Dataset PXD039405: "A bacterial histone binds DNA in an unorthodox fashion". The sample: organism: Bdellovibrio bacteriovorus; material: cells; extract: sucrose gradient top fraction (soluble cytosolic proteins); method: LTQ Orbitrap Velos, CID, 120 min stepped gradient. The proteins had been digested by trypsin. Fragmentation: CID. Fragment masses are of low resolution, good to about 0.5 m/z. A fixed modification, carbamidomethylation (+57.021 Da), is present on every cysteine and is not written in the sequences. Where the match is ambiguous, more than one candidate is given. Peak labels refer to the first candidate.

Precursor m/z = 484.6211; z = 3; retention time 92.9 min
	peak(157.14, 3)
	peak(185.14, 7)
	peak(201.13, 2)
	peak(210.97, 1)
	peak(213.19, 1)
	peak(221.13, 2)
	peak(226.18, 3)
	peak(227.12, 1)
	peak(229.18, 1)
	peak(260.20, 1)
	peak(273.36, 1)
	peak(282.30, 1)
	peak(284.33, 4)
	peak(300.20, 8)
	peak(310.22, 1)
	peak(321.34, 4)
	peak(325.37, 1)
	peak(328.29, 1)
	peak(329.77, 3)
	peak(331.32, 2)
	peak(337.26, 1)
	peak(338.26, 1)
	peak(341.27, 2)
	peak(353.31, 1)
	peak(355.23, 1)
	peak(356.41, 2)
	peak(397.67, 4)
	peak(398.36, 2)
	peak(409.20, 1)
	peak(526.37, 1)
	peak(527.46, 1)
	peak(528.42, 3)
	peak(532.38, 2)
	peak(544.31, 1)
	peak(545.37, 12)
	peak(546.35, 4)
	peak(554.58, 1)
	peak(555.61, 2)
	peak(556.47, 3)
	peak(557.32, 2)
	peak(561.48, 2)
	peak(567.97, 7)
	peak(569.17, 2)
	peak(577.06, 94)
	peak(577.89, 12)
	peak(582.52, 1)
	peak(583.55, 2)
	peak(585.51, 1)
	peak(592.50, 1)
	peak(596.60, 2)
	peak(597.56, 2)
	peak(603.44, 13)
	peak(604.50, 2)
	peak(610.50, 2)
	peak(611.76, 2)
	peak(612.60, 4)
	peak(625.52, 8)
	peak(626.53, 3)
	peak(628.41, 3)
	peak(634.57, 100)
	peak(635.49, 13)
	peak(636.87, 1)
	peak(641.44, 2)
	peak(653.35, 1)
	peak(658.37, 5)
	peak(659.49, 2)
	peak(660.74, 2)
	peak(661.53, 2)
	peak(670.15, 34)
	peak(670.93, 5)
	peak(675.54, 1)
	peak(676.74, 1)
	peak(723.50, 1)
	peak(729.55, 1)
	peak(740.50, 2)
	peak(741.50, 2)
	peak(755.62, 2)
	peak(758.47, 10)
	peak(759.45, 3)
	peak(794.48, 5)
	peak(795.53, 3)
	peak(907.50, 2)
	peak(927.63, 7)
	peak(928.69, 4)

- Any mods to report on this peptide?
  None.

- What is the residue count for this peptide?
  Its length is 14 residues.

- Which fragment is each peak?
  {"y3 +LAK": 331.32, "y5 +VD": 545.37, "y6 +L": 658.37, "y6^2+": 329.77, "y9 +PTA": 927.63, "y11^2+ +PK": 577.06, "y12^2+ +D": 634.57, "y13^2+ +A": 670.15, "b2 +LA": 185.14, "b3 +D": 300.20, "b8": 794.48, "b8^2+": 397.67, "y6-NH3": 641.44, "a2": 157.14, "y5 iso1": 546.35, "y6 iso1": 659.49, "b8 iso1": 795.53, "y9 iso1": 928.69}

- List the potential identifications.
  LADPKPTALVDLAK
Est. probability: 99%